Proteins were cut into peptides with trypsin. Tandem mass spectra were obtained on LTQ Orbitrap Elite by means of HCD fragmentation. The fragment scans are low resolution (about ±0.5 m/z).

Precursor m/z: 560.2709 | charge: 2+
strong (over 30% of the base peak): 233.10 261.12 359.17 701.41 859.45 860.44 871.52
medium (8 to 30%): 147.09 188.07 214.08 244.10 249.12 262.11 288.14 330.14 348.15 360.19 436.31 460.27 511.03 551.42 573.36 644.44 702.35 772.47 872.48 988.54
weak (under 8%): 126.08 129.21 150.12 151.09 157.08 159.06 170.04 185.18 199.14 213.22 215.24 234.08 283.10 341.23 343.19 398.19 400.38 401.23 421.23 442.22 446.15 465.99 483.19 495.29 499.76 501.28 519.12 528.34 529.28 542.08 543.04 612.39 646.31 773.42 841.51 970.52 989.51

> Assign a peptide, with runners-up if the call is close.
MESAGALTPDK
Probability: 0.99

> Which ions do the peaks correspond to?
- 859.45: y9
- 233.10: a2
- 261.12: b2
- 359.17: y3
- 701.41: y7
- 860.44: y9+i
- 460.27: y4
- 772.47: y8
- 988.54: y10
- 551.42: precursor-18(2+)
- 348.15: b3
- 702.35: y7+i
- 360.19: y3+i
- 644.44: y6
- 573.36: y5
- 147.09: y1
- 244.10: y2-18 or b2-17
- 330.14: b3-18
- 129.21: y1-18
- 989.51: y10+i
- 401.23: b4-18
- 841.51: y9-18
- 773.42: y8+i
- 442.22: y4-18
- 341.23: y3-18
- 970.52: y10-18